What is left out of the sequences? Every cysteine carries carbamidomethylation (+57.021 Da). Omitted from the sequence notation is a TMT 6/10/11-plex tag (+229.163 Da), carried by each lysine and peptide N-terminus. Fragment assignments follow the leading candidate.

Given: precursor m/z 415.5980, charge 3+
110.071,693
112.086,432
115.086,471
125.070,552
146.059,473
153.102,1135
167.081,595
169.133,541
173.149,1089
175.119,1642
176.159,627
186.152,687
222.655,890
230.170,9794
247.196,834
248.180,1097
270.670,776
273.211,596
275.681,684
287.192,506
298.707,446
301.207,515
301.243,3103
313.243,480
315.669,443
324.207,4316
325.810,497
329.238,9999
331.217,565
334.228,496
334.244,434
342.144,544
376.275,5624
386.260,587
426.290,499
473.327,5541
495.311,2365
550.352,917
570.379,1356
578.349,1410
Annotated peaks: {"376.28": "y1", "473.33": "y2", "570.38": "y3", "287.19": "b1", "578.35": "b4", "550.35": "a4", "230.17": "intact tag"}
Peptide call: GPPPPPPK
P(correct): 99%
PTMs: only the fixed ones; Explained intensity: 39%; Backbone bonds with an ion: 5 of 7; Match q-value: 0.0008

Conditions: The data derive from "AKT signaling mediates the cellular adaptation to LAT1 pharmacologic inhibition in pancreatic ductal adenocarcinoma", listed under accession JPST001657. The biological material was derived from Homo sapiens. Protease for the digest: trypsin. Spectrometer: Q Exactive.